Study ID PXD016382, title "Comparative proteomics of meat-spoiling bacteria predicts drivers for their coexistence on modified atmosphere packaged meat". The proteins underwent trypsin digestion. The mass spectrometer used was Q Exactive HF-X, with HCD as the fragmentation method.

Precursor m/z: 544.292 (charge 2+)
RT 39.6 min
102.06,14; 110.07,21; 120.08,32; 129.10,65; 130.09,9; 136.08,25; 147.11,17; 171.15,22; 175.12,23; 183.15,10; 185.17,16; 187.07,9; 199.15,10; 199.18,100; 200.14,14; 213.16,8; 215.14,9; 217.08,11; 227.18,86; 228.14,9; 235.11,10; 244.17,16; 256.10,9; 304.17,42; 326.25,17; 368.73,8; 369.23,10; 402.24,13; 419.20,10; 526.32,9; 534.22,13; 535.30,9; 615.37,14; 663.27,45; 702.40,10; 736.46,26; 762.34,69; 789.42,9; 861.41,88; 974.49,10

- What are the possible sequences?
  - LLVVEDDER	very high

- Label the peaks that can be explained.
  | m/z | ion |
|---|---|
| 175.12 | y1 |
| 304.17 | y2 |
| 419.20 | y3 |
| 534.22 | y4 |
| 663.27 | y5 |
| 762.34 | y6 |
| 861.41 | y7 |
| 974.49 | y8 |
| 227.18 | b2 |
| 326.25 | b3 |
| 199.18 | a2 |
| 171.15 | int(VV-28) |
| 185.17 | int(LV-28) |
| 199.15 | int(VV) |
| 213.16 | int(LV) |
| 102.06 | immonium E |

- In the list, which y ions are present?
  y1, y2, y3, y4, y5, y6, y7 and y8.

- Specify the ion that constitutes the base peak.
  m/z 199.18 corresponds to a2, i.e. the first 2 residues (LL), charge 1+, minus CO.

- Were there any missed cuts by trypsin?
  No site was missed.

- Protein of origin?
  Response regulator transcription factor (RAK27_10185, A0AAW9K3F2, Carnobacterium maltaromaticum), residues 4 to 12.